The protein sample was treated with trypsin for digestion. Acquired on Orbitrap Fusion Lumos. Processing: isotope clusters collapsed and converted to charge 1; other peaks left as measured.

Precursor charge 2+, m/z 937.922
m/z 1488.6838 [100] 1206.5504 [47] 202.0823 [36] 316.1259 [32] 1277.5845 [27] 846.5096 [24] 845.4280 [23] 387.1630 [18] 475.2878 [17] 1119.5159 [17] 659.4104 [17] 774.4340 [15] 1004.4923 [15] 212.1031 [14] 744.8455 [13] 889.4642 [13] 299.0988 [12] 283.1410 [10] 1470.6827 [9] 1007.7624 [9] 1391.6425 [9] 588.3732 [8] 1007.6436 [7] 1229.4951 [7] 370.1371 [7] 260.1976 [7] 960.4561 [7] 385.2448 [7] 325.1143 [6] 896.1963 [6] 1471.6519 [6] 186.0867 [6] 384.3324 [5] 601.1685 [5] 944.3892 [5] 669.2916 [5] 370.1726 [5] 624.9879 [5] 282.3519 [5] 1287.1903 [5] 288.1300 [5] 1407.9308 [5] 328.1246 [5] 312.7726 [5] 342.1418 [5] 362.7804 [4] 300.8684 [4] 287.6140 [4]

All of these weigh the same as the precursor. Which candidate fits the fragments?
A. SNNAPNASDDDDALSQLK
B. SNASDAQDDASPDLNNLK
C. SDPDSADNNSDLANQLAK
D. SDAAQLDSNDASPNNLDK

A, that is, SNNAPNASDDDDALSQLK. Counting the matched b and y ions gives 17 for A, 2 for B, 0 for C and 0 for D.

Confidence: very strong
Interpreted peaks: [(260.1976, "y2"), (475.2878, "y4"), (588.3732, "y5"), (659.4104, "y6"), (774.4340, "y7"), (889.4642, "y8"), (1004.4923, "y9"), (1119.5159, "y10"), (1206.5504, "y11"), (1277.5845, "y12"), (1391.6425, "y13"), (1488.6838, "y14"), (744.8455, "y14^2+"), (202.0823, "b2"), (316.1259, "b3"), (387.1630, "b4"), (669.2916, "b7"), (1470.6827, "y14-18"), (1471.6519, "y14-17"), (299.0988, "b3-17"), (370.1371, "b4-17"), (288.1300, "a3"), (186.0867, "int(NA)"), (212.1031, "int(PN)"), (283.1410, "int(NAP)"), (370.1726, "int(PNAS)")]